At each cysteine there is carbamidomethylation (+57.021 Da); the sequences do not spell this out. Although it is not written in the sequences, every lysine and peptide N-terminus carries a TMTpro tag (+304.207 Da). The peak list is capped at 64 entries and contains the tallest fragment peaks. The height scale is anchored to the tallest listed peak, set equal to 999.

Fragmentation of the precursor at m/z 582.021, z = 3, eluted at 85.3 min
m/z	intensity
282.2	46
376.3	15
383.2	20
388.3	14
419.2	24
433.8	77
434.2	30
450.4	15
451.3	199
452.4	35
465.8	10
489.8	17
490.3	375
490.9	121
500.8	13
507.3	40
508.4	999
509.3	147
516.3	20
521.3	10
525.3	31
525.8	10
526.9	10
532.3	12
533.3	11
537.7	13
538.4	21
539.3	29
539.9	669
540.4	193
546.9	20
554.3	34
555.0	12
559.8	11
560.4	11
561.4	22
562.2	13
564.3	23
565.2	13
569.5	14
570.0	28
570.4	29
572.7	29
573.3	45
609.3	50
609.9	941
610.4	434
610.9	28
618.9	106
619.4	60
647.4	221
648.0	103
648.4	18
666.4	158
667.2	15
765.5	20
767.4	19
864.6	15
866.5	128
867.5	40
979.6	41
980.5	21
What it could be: {"AYDLVLVSAGK": 0.99}
Modifications: only the fixed ones | Share of listed intensity explained: 72% | Measured neutral mass: 1743.041 Da
Labelled peaks: [(451.3, "y1"), (508.4, "y2"), (666.4, "y4"), (765.5, "y5"), (383.2, "y5++"), (539.3, "b2"), (866.5, "b5"), (433.8, "b5++"), (979.6, "b6"), (539.9, "b7++"), (618.9, "b9++"), (647.4, "b10++"), (561.4, "y3-H2O"), (609.9, "b9-H2O++"), (490.3, "b6++ or y2-H2O"), (452.4, "y1 isotope"), (509.3, "y2 isotope"), (667.2, "y4 isotope"), (867.5, "b5 isotope"), (980.5, "b6 isotope")]

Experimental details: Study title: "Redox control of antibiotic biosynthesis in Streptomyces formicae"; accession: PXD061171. Origin (species): Streptomyces formicae. Experimental condition: material: whole-cell biomass; medium: SFM agar; time: 5 days growth. The protease used was trypsin. The peptide ions were fragmented by CID; the mass spectrometer was Orbitrap Eclipse. Fragment tolerance: 0.5 m/z.